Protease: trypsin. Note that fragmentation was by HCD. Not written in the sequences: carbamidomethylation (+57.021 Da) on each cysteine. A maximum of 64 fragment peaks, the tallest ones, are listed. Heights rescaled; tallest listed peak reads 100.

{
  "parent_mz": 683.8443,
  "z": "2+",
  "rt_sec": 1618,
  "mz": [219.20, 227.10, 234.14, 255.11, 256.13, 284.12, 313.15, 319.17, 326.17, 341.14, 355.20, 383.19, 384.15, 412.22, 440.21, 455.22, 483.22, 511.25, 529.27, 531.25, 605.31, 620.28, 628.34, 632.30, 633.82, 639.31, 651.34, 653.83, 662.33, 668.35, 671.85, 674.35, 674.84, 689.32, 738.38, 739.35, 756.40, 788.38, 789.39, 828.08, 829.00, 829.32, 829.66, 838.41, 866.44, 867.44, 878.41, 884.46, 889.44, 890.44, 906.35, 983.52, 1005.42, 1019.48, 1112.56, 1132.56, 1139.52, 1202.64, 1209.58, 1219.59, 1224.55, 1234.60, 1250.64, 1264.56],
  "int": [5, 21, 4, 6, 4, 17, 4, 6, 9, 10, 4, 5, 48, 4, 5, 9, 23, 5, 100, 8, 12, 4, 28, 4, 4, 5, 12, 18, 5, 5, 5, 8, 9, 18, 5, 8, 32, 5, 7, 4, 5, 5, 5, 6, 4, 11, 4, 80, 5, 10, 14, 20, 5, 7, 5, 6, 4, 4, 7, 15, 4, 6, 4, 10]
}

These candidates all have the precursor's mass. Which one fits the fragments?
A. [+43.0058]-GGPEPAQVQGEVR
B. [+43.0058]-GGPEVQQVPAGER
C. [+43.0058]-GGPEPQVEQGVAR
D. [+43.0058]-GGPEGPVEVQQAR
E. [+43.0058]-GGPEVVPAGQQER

[+43.0058]-GGPEVQQVPAGER, labeled B. Tally of matched b and y ions: 6 for A, 12 for B, 6 for C, 6 for D and 8 for E.

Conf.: probable
Assignments:
- 227.10: internal-PE
- 255.11: b3
- 284.12: internal-GPE
- 326.17: internal-PEV
- 383.19: internal-GPEV
- 384.15: b4
- 455.22: a5
- 483.22: b5
- 529.27: y5
- 605.31: y11++
- 628.34: y6
- 633.82: y12++
- 756.40: y7
- 838.41: b8
- 866.44: y8-H2O
- 867.44: y8-NH3
- 884.46: y8
- 983.52: y9
- 1112.56: y10